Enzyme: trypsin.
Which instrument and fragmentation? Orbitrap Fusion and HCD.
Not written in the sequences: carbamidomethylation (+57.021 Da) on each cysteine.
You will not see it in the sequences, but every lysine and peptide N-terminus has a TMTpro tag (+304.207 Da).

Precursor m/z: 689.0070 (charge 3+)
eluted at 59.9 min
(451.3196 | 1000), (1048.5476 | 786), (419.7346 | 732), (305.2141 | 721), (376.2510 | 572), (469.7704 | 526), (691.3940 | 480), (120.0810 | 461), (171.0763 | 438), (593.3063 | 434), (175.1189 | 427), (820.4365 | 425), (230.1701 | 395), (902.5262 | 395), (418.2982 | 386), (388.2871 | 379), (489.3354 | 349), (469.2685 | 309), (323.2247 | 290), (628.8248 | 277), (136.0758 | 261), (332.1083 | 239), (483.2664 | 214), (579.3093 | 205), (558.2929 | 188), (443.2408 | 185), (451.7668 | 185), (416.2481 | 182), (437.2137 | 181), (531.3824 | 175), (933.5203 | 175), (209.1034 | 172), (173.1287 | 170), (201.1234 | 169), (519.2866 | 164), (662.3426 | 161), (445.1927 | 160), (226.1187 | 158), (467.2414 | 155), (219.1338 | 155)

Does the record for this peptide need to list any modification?
Modified: yes (oxidation on M13).

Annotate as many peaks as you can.
219.13: y2
376.25: b1
489.34: b2
691.39: b4
820.44: b5
933.52: b6
1048.55: b7
593.31: b8++
628.82: b9++
201.12: y2-H2O
332.11: SDE internal
437.21: LDHA internal
445.19: ISDE internal
305.21: intact tag

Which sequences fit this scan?
- AISDELDHALNDM(ox)TSI (confidence 99%)